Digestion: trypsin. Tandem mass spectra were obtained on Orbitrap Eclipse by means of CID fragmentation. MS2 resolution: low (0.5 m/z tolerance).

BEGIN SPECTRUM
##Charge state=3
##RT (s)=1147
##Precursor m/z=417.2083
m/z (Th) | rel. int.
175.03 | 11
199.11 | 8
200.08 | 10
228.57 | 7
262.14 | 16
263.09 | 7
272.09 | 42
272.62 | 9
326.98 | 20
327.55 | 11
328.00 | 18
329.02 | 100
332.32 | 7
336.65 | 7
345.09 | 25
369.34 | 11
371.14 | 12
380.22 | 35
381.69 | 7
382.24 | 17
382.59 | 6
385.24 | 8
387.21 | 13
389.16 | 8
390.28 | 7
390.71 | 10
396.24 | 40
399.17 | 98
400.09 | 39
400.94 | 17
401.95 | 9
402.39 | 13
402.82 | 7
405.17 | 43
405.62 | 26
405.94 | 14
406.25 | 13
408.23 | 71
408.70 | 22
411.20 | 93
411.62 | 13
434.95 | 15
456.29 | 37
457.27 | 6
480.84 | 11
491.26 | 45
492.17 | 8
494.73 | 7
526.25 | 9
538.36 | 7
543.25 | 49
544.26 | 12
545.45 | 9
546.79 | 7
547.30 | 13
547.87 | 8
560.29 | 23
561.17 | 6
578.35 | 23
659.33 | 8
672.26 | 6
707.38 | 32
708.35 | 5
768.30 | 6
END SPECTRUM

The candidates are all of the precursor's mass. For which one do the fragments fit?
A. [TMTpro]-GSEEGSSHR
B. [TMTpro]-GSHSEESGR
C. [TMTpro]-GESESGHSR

(C)
Matching the b and y ions to the spectrum gives 11 for A, 5 for B and 16 for C.

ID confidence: 99%
Peak identities: [(175.03, "y(1)"), (200.08, "y(3)++"), (228.57, "y(4)++"), (262.14, "y(2)"), (272.09, "y(5)++"), (336.65, "y(6)++"), (380.22, "y(7)++"), (399.17, "y(3)"), (411.20, "parent-H2O+++"), (456.29, "y(4)"), (457.27, "y(4) 13C"), (491.26, "b(2)"), (492.17, "b(2) 13C"), (494.73, "b(7)++"), (526.25, "y(5)-NH3"), (538.36, "b(8)++"), (543.25, "y(5)"), (544.26, "y(5) 13C"), (560.29, "b(3)-H2O"), (561.17, "b(3)-H2O 13C"), (578.35, "b(3)"), (672.26, "y(6)"), (707.38, "b(4)"), (708.35, "b(4) 13C")]